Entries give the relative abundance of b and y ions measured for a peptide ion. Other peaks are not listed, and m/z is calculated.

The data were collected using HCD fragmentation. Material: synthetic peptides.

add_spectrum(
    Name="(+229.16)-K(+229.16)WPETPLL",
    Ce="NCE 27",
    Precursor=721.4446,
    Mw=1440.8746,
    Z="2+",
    peaks=[(245.186, 4, "y2"), (342.239, 35, "y3"), (443.286, 8, "y4"), (500.305, 25, "b4(2+)"), (550.829, 71, "b5(2+)"), (587.428, 10, "b1"), (599.355, 6, "b6(2+)"), (655.897, 100, "b7(2+)"), (669.382, 9, "y6"), (773.507, 14, "b2"), (855.461, 7, "y7"), (999.603, 7, "b4"), (1100.651, 26, "b5")]
)

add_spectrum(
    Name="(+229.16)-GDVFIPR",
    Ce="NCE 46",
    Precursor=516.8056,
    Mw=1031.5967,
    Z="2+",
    peaks=[(175.119, 28, "y1"), (272.172, 34, "y2"), (287.192, 4, "b1"), (385.256, 4, "y3"), (402.219, 100, "b2"), (501.287, 82, "b3"), (532.324, 6, "y4"), (631.393, 28, "y5"), (648.355, 50, "b4"), (746.420, 2, "y6"), (761.440, 2, "b5")]
)

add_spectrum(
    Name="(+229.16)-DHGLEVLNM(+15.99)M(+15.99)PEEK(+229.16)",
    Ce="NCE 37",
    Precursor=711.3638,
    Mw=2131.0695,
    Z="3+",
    peaks=[(241.632, 2, "b2(2+)"), (270.142, 11, "b3(2+)"), (326.684, 13, "b4(2+)"), (345.197, 10, "b1"), (366.210, 12, "y4(2+)"), (376.276, 23, "y1"), (391.206, 80, "b5(2+)"), (439.728, 2, "y5(2+)"), (440.740, 45, "b6(2+)"), (482.256, 11, "b2"), (497.282, 11, "b7(2+)"), (505.318, 27, "y2"), (539.278, 17, "b3"), (554.303, 20, "b8(2+)"), (627.821, 10, "b9(2+)"), (634.361, 19, "y3"), (652.362, 17, "b4"), (731.414, 100, "y4"), (781.404, 47, "b5"), (878.449, 5, "y5"), (880.473, 28, "b6"), (993.557, 12, "b7"), (1107.600, 9, "b8")]
)